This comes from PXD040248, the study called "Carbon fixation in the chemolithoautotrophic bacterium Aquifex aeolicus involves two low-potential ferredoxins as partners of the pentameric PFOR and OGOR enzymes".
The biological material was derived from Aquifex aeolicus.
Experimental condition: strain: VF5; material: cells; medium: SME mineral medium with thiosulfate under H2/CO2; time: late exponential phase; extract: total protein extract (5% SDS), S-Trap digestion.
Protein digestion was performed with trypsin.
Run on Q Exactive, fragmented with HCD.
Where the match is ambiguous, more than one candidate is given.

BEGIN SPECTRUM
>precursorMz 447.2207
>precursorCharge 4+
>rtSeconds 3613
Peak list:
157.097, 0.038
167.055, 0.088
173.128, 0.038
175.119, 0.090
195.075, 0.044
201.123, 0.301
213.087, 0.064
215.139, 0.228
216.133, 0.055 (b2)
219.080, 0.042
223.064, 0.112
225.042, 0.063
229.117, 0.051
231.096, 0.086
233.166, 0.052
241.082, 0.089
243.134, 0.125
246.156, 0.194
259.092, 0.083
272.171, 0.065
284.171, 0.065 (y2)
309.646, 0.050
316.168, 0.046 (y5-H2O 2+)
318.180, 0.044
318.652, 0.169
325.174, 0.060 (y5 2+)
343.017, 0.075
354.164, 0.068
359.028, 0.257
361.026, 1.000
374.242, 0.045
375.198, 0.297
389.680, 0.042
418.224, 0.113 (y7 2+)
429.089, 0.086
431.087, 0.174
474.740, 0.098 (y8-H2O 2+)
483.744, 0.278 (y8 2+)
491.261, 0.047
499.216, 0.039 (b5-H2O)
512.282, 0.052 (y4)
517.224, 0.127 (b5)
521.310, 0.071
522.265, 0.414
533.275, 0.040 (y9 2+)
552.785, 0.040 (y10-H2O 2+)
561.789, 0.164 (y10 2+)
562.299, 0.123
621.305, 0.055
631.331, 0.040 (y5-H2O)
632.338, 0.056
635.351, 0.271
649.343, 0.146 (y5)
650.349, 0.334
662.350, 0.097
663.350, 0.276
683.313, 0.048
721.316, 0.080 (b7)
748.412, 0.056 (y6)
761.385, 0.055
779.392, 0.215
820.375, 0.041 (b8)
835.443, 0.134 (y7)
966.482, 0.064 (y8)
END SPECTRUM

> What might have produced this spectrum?
1. SKEN[Deamidated]GFGVMSVHEVHK: very likely

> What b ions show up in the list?
b2, b5, b7 and b8.

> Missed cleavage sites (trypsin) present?
Missed after K2; count 1.